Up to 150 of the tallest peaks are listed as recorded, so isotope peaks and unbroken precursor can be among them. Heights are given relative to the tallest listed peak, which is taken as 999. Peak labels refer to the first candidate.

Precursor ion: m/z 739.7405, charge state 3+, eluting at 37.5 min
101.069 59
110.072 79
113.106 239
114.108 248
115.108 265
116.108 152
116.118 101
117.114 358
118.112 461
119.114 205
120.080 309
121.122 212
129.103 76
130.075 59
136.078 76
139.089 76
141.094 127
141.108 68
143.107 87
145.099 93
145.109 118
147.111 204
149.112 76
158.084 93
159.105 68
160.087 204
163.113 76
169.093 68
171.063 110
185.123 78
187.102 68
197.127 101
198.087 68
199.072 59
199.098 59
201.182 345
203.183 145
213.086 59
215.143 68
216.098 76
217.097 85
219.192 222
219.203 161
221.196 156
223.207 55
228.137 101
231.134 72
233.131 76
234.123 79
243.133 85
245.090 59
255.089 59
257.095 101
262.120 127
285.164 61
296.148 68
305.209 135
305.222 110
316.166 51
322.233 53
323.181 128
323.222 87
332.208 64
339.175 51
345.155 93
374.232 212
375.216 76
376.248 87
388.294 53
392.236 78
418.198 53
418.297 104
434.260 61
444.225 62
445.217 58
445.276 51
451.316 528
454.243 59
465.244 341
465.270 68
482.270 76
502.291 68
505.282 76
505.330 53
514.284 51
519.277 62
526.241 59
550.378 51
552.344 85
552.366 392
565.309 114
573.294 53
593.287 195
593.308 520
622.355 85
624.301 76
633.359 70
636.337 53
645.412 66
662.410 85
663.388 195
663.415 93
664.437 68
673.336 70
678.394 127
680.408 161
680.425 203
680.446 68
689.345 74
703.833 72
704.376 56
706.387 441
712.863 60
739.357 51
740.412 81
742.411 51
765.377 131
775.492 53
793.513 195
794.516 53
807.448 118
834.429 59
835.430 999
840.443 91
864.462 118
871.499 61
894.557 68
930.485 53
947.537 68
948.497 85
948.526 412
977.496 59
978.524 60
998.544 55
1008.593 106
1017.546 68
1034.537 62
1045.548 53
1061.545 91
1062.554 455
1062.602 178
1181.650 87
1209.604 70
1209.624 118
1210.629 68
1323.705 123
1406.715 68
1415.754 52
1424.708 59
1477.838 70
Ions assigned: [(835.430, "b4"), (451.316, "y1"), (593.308, "b2"), (118.112, "reporter"), (1062.554, "b6"), (706.387, "b3"), (552.366, "y2"), (117.114, "reporter"), (465.244, "b1"), (115.108, "reporter"), (114.108, "reporter"), (113.106, "reporter"), (121.122, "reporter"), (119.114, "reporter"), (680.425, "y3"), (793.513, "y4"), (116.108, "reporter"), (262.120, "int NF"), (678.394, "a3"), (1209.624, "b7"), (565.309, "a2"), (1008.593, "y6"), (116.118, "reporter"), (228.137, "int IN"), (243.133, "int LE"), (662.410, "y3-H2O"), (234.123, "int NF-CO"), (216.098, "int NT"), (198.087, "int NT-H2O"), (894.557, "y5"), (1210.629, "b7+i"), (1406.715, "b9-H2O"), (1424.708, "b9"), (775.492, "y4-H2O"), (794.516, "y4+i")]
Proposed sequence: [iTRAQ8plex]-C[Carbamidomethyl]QLEINFNTLQTK[iTRAQ8plex]
Conf.: 99%
Modifications: an iTRAQ 8-plex tag on the N-terminus, carbamidomethylation on C1 and an iTRAQ 8-plex tag on K13 | Elemental formula: C83[13C]14H161N25[15N]2O29S | Error: -4.0 ppm | Matched intensity: 42% | Bonds covered: 11 of 12 | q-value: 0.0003 | Observed mass: 2216.200 Da

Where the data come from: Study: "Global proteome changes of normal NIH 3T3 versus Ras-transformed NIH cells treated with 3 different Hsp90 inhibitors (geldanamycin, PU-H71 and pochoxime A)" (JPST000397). Organism of origin: Mus musculus. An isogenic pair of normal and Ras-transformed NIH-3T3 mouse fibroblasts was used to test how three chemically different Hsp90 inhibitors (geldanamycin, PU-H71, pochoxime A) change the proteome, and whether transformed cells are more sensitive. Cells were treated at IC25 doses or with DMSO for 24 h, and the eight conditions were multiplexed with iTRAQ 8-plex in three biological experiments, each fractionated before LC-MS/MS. Protein cleavage by trypsin. Instrument | TripleTOF 5600.